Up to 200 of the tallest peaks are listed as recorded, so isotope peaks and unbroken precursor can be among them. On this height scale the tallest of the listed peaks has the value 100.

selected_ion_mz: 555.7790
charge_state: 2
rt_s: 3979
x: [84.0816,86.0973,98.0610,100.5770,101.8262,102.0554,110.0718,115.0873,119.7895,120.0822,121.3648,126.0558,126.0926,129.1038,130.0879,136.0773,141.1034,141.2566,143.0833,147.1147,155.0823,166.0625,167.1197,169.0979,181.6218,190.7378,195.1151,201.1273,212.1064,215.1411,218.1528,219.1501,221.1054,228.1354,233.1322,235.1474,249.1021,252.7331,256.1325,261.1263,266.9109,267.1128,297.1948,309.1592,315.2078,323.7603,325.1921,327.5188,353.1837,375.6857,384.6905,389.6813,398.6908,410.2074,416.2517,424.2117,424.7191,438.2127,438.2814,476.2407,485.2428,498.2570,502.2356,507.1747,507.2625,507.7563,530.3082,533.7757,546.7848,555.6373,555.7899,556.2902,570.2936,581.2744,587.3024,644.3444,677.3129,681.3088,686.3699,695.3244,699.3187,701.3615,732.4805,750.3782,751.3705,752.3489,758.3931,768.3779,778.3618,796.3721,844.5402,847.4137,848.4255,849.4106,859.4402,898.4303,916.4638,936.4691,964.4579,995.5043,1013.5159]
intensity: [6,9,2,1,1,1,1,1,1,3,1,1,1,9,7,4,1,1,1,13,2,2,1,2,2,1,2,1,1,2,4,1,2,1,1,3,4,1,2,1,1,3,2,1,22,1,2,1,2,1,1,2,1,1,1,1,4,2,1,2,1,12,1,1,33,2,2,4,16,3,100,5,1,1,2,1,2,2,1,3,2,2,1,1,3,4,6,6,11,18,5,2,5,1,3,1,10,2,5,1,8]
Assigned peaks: 147.1147 y1, 218.1528 y2, 315.2078 y3, 416.2517 y4, 530.3082 y6, 644.3444 y8, 701.3615 y9, 758.3931 y10, 859.4402 y11, 916.4638 y12, 1013.5159 y13, 507.2625 y13++, 195.1151 b2, 353.1837 b4, 410.2074 b5, 581.2744 b8, 695.3244 b10, 796.3721 b11, 964.4579 b13, 129.1038 y1-H2O, 130.0879 y1-NH3, 201.1273 y2-NH3, 297.1948 y3-H2O, 570.2936 y7-NH3, 995.5043 y13-H2O, 498.2570 y13-H2O++, 677.3129 b10-H2O, 778.3618 b11-H2O, 167.1197 a2, 325.1921 a4, 768.3779 a11, 936.4691 a13, 546.7848 p-H2O++, 555.7899 p++, 141.1034 int PA-CO, 155.0823 int PG, 169.0979 int PA, 256.1325 int PGT, 84.0816 imm(K-NH3), 556.2902 p++ isotope
What it could be:
1. PPGTGGGGGGTPAK	0.99
Molecular formula: C46H75N15O17 | Theoretical neutral mass: 1109.5465 Da | Mass error: -2.8 ppm | Matched intensity: 73% | Cleavages seen: 11 of 13 | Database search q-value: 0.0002 | Specificity: one end was not made by the enzyme

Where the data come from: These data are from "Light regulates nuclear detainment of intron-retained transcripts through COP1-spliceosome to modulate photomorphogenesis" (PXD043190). The sample material stems from Arabidopsis thaliana. Enzymatic digestion was performed using trypsin. Data were collected with HCD fragmentation on Orbitrap Fusion.